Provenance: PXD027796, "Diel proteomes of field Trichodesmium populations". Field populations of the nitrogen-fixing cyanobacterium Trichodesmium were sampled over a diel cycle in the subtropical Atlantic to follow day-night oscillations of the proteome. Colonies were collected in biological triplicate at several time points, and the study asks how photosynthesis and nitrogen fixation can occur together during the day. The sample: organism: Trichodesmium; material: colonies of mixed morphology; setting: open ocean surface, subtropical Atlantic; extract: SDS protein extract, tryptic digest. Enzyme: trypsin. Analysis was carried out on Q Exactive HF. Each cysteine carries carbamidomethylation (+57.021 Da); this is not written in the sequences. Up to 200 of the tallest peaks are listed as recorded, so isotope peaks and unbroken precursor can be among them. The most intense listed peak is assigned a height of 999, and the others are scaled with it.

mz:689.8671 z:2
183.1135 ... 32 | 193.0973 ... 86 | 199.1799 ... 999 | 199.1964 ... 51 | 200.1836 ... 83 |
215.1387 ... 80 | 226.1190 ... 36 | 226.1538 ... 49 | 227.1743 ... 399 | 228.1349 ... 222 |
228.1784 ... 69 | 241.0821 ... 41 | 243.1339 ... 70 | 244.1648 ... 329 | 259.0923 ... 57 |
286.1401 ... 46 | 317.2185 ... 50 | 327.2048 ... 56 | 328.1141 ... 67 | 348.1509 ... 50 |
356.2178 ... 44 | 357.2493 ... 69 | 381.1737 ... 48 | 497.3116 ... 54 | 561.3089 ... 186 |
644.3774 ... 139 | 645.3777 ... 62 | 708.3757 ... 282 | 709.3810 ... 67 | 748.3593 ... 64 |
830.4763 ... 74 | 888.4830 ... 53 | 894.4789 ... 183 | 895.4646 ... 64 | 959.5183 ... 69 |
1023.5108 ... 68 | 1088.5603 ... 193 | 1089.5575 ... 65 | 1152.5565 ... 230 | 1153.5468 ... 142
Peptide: IIEEAVFGM(+31.99)LPK [35%]
Precursor neutral mass: 1377.720 Da
Peak annotations: 199.1799 a2 | 200.1836 a2 isotope | 215.1387 int(IE-CO) | 226.1538 y2-H2O | 227.1743 b2 | 228.1784 b2 isotope | 241.0821 int(EE-H2O) | 243.1339 int(IE) | 244.1648 y2 | 259.0923 int(EE) | 356.2178 b3 | 357.2493 y3 | 894.4789 y8 | 1023.5108 y9 | 1152.5565 y10